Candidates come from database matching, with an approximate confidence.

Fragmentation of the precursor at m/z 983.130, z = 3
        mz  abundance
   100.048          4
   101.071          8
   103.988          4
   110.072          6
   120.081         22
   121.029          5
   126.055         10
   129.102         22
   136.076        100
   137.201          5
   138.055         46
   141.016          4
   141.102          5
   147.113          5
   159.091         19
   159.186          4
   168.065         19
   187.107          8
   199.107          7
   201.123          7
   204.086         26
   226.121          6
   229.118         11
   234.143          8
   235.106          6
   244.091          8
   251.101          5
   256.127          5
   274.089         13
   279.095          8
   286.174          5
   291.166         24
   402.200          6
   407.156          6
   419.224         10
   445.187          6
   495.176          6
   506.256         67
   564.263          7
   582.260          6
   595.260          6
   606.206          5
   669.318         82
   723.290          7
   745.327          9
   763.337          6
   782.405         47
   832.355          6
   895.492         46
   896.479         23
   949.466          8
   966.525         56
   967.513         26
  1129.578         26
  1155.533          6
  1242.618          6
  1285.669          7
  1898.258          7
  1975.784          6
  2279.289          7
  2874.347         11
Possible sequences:
1) WGSTYSVSVVETDYDQYALLYSQGSK selected as M+1	0.90
Formula: C133H192N30O46 | Calculated mass: 2945.3607 Da | Share of listed intensity explained: 63% | Protein: Prostaglandin-H2 D-isomerase (PTGDS, P41222) | Position in protein: 112-137 | Species: Homo sapiens | Order not fixed by the main ion series: W1-Q16
Fragment matches: immonium Q at 101.071 | y1-H2O at 129.102 | immonium Y at 136.076 | y1 at 147.113 | immonium W at 159.091 | int(SV) at 187.107 | int(VE-CO) at 201.123 | int(VE) at 229.118 | y2 at 234.143 | int(YA) at 235.106 | int(DQ) at 244.091 | int(YS) at 251.101 | int(DY) at 279.095 | int(VSV) at 286.174 | y3 at 291.166 | y4-NH3 at 402.200 | int(YDQ) at 407.156 | y4 at 419.224 | y5 at 506.256 | y6 at 669.318 | b7-H2O at 763.337 | y7 at 782.405 | y8 at 895.492 | y9 at 966.525 | y10 at 1129.578

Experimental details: The sample was obtained from Homo sapiens. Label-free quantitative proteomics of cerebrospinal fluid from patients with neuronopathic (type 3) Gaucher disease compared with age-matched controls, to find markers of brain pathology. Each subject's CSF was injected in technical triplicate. Conditions of this sample: material: cerebrospinal fluid; method: label-free nanoLC-MS/MS, Q Exactive DDA Top12. The fragments were produced by HCD.